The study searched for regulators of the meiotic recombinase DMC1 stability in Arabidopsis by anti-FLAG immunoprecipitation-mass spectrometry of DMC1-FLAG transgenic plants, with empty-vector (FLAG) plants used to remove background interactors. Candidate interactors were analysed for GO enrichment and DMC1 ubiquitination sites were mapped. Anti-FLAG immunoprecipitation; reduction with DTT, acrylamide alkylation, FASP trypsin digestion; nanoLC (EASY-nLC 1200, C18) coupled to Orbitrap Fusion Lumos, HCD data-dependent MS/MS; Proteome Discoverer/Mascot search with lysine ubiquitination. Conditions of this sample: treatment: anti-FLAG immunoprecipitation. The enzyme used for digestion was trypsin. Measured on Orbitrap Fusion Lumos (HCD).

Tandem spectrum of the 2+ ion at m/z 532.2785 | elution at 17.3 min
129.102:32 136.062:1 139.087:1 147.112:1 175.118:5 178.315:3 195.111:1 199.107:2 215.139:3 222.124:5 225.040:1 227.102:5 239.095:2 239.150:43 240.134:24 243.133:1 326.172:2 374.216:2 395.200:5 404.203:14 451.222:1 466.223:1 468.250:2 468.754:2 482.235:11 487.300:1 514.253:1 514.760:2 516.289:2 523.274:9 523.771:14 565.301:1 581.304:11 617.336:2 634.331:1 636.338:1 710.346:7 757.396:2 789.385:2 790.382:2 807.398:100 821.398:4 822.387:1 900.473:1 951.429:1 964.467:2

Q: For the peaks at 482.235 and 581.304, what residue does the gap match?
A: Observed 99.069, residue mass 99.068, matched to valine (V).

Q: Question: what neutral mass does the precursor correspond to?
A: Multiplying (m/z − 1.00728) by 2 gives a neutral mass of 1062.542 Da.

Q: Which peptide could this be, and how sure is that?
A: QKPEVSGYR
Conf.: high, 99%

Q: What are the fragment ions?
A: 807.40 y7; 239.15 b2-H2O; 240.13 b2-NH3; 404.20 y7++; 523.77 p-NH3++; 581.30 y5; 482.24 y4; 523.27 p-H2O++; 710.35 y6; 175.12 y1; 227.10 internal-PE; 395.20 y3; 199.11 internal-PE-CO; 468.75 y8++ M+1; 326.17 b6-H2O++; 789.39 y7-H2O; 468.25 y8++; 565.30 b5-NH3

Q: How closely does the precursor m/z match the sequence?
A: Computed m/z 532.2802, giving -3.2 ppm error.